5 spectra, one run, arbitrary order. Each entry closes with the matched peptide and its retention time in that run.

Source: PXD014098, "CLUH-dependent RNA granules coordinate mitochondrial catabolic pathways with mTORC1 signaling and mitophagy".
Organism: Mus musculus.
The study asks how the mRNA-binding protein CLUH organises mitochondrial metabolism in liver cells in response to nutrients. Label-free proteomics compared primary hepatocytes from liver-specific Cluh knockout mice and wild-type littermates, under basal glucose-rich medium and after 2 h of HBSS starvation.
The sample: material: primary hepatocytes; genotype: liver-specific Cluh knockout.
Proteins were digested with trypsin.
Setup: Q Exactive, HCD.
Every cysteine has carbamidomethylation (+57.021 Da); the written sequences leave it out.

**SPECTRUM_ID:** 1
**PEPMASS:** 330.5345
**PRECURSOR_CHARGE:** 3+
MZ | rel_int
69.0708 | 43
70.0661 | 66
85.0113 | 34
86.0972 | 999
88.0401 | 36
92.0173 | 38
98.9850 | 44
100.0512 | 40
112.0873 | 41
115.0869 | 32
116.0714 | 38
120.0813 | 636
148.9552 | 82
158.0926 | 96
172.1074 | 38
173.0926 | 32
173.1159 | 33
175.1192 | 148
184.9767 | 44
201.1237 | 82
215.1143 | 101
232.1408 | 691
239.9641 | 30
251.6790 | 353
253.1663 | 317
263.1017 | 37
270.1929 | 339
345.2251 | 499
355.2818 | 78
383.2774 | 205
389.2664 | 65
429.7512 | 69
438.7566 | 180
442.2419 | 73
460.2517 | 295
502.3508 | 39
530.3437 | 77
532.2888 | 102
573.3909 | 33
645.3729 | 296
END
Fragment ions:
m/z 86.0972: Imm-L/I
m/z 88.0401: Imm-D
m/z 112.0873: Imm-R-NH3
m/z 120.0813: Imm-F
m/z 158.0926: y1-NH3
m/z 173.1159: y3++
m/z 175.1192: y1
m/z 215.1143: y2-NH3
m/z 232.1408: y2
m/z 253.1663: b2-NH3
m/z 263.1017: int. FD
m/z 270.1929: b2
m/z 345.2251: y3
m/z 355.2818: a3
m/z 383.2774: b3
m/z 429.7512: y7-H2O++
m/z 438.7566: y7++
m/z 442.2419: y4-H2O
m/z 460.2517: y4
m/z 502.3508: a4
m/z 530.3437: b4
m/z 532.2888: int. RIFD
m/z 645.3729: b5
Peptide call: IRIFDLGR (very high, 99%)
RT: 115.0 min

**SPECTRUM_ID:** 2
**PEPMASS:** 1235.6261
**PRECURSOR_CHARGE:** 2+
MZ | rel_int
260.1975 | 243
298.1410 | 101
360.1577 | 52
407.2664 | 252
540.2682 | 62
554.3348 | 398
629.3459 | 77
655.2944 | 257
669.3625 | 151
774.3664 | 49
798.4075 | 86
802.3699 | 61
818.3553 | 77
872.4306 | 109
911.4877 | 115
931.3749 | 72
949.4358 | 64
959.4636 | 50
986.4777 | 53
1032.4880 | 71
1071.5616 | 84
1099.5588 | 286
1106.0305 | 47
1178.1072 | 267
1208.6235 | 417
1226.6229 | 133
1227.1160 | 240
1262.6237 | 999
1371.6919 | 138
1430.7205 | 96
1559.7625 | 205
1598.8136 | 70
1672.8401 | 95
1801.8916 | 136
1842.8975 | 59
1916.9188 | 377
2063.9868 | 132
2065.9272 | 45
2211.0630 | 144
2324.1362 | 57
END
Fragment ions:
m/z 260.1975: y2
m/z 298.1410: int. PAE
m/z 360.1577: b3
m/z 407.2664: y3
m/z 540.2682: int. PAELE
m/z 554.3348: y4
m/z 629.3459: b5
m/z 655.2944: int. PAELED
m/z 669.3625: y5
m/z 798.4075: y6
m/z 872.4306: b8
m/z 911.4877: y7
m/z 986.4777: b9
m/z 1032.4880: b18++
m/z 1071.5616: a10
m/z 1099.5588: b10
m/z 1106.0305: b19++
m/z 1178.1072: y20++
m/z 1208.6235: y10
m/z 1226.6229: precursor-H2O++
m/z 1227.1160: precursor-NH3++
m/z 1262.6237: b11
m/z 1371.6919: y11
m/z 1430.7205: b13
m/z 1559.7625: b14
m/z 1598.8136: y13
m/z 1672.8401: b15
m/z 1801.8916: b16
m/z 1916.9188: b17
m/z 2063.9868: b18
m/z 2211.0630: b19
m/z 2324.1362: b20
Peptide call: DMIIRGGENIYPAELEDFFLK (very high, 99%)
RT: 224.1 min

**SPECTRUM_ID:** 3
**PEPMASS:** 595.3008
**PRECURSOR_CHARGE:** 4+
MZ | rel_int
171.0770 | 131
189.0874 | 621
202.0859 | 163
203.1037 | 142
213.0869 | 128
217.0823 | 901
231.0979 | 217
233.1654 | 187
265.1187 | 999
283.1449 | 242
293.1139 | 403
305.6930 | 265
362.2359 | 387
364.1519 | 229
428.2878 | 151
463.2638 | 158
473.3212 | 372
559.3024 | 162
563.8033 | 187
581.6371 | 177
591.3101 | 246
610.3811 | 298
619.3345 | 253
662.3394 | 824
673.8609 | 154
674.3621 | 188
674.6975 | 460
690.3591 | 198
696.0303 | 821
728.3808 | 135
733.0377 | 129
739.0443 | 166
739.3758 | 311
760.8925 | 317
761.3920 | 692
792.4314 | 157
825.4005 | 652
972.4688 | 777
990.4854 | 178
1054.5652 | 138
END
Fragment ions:
m/z 265.1187: a2
m/z 293.1139: b2
m/z 305.6930: y5++
m/z 362.2359: y6++
m/z 463.2638: y8++
m/z 473.3212: y4
m/z 581.6371: y15+++
m/z 610.3811: y5
m/z 619.3345: y16+++
m/z 696.0303: y18+++
m/z 739.0443: y19+++
m/z 739.3758: y19+++ isotope
m/z 1054.5652: y9
Peptide call: YETELAM(+15.99)RQSVESDIHGLRK (very high, 99%)
Another precursor seems to contribute: SEFYADEISK/2 at m/z 594.78, with b2 217.0823, b3 364.1519, y6 662.3394, y7 825.4005, y8 972.4688
RT: 77.7 min

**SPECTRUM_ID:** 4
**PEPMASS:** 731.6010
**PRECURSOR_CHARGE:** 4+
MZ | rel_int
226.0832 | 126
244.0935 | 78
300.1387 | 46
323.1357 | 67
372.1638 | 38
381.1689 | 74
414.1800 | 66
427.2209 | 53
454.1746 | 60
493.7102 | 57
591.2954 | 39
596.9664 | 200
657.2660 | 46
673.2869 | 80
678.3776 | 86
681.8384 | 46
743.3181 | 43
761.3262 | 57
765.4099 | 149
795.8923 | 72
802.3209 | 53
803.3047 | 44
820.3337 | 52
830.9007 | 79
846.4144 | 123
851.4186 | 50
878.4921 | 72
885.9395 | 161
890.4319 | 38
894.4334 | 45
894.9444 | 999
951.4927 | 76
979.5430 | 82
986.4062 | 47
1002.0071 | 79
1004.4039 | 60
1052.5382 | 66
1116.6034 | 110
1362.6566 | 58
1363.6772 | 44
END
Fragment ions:
m/z 226.0832: b2-H2O
m/z 244.0935: b2
m/z 300.1387: int. PMA
m/z 323.1357: b3-H2O
m/z 414.1800: int. NPMA
m/z 427.2209: int. PTEV
m/z 454.1746: b4-H2O
m/z 596.9664: y15+++
m/z 657.2660: b6
m/z 673.2869: int. PTEVMD
m/z 678.3776: y5
m/z 681.8384: y11++
m/z 765.4099: y6
m/z 795.8923: y13++
m/z 802.3209: b7-H2O
m/z 803.3047: b7-NH3
m/z 820.3337: b7
m/z 846.4144: y14++
m/z 878.4921: y7
m/z 885.9395: y15-H2O++
m/z 894.9444: y15++
m/z 951.4927: y16++
m/z 979.5430: y8
m/z 1002.0071: y17++
m/z 1004.4039: b9-H2O
m/z 1052.5382: y18++
m/z 1116.6034: y9
m/z 1362.6566: y11
Peptide call: ENPMANYTTIPTEVMDHTISPFMRK (very high, 99%)
RT: 200.0 min

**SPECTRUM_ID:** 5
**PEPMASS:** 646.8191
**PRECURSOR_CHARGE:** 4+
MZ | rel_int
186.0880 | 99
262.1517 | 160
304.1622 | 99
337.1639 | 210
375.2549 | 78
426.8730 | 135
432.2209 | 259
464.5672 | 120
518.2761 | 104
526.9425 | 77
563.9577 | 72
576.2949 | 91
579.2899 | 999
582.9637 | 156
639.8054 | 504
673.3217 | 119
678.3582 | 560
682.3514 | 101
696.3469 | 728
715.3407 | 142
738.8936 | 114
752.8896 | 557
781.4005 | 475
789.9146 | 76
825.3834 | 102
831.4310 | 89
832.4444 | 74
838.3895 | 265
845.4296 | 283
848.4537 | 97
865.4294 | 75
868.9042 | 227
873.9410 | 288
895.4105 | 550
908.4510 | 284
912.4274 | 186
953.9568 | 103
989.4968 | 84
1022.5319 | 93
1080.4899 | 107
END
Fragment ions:
m/z 186.0880: int. GQ
m/z 304.1622: y2
m/z 337.1639: b5++
m/z 426.8730: b10+++
m/z 432.2209: y3
m/z 464.5672: b11+++
m/z 563.9577: b14+++
m/z 579.2899: y4
m/z 582.9637: b15+++
m/z 639.8054: b10++
m/z 673.3217: b5
m/z 678.3582: y5
m/z 696.3469: b11++
m/z 752.8896: b12++
m/z 781.4005: b13++
m/z 838.3895: y6
m/z 845.4296: b14++
m/z 873.9410: b15++
m/z 895.4105: y7
m/z 953.9568: b16++
m/z 1080.4899: y9
Peptide call: NMRRDPLHEELLGQGCVFQER (very high, 99%)
RT: 110.6 min